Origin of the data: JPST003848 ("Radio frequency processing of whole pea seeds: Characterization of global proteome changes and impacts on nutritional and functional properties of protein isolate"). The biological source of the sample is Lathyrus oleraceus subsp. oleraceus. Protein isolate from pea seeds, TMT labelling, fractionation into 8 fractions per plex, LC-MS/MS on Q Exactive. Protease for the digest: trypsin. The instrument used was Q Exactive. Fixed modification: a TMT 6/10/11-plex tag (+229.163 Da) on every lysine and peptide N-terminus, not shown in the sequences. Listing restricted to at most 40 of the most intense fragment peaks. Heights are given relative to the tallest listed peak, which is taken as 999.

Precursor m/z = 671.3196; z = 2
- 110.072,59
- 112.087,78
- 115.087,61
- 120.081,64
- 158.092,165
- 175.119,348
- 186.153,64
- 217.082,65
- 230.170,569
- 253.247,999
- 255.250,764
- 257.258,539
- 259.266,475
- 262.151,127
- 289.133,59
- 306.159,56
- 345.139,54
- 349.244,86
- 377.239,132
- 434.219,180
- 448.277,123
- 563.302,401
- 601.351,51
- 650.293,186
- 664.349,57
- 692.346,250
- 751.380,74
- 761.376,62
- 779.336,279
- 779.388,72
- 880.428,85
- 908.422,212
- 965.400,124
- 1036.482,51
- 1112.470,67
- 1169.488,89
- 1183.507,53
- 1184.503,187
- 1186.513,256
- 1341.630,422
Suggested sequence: FADESEQMR
Probability: 0.99
Runners-up: none
Molecular formula: C53[13C]4H89N14[15N]O20S | Theoretical neutral mass: 1340.6234 Da | Intensity explained: 49% | Backbone bonds with an ion: 7 of 8 | Protein match: Polyadenylate-binding protein rbp45 (KIW84_040192, A0A9D4X9B6) | Location: 216-224 | Organism: Pisum sativum | Order taken from the database: S5-E6
Annotation:
  175.119 y1
  306.159 y2
  434.219 y3
  650.293 y5
  779.336 y6
  965.400 y8
  377.239 b1
  448.277 b2
  563.302 b3
  692.346 b4
  908.422 b6
  1036.482 b7
  158.092 y1-NH3
  289.133 y2-NH3
  349.244 a1
  664.349 a4
  880.428 a6
  1341.630 precursor
  345.139 int. SEQ
  112.087 R-NH3 immonium
  120.081 F immonium
  230.170 intact tag